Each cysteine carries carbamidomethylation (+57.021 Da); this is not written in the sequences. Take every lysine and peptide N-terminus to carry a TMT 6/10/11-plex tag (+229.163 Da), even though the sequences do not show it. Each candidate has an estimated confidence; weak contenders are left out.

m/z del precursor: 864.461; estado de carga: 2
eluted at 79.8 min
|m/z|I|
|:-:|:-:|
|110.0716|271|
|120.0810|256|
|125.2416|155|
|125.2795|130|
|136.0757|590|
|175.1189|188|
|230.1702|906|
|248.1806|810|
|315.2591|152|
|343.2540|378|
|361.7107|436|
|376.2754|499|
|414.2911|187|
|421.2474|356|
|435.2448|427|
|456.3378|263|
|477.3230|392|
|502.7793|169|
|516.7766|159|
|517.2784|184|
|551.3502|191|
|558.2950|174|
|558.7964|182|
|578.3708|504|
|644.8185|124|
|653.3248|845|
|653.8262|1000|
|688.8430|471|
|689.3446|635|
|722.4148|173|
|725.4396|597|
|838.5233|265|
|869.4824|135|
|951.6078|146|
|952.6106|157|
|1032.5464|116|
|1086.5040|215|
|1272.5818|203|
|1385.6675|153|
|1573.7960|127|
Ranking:
  LLWGPMTAYQYR | probable
Modifications: only the fixed ones
Chemical formula: C79[13C]4H123N18[15N]O19S
Calculated mass: 1726.9068 Da
Intensity explained: 23%
Cleavages seen: 4 of 11
Observed mass: 1726.907 Da
Stretches of unproven order: G4-Y11
Annotated peaks:
136.0757	imm. Y
175.1189	y1
230.1702	tag ion
315.2591	a1
343.2540	b1
456.3378	b2
1086.5040	y9
1272.5818	y10
1385.6675	y11

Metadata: Species of origin: Gadus morhua. Juvenile male Atlantic cod were injected with the Ppar agonists WY-14,643 or GW501516 at low and high dose, or with solvent control. Liver proteomics with TMT 10-plex labelling was used to study effects on lipid metabolism. The sample: material: liver. The proteins had been digested by trypsin. The fragmentation method was HCD, and the measurements were made on Q Exactive.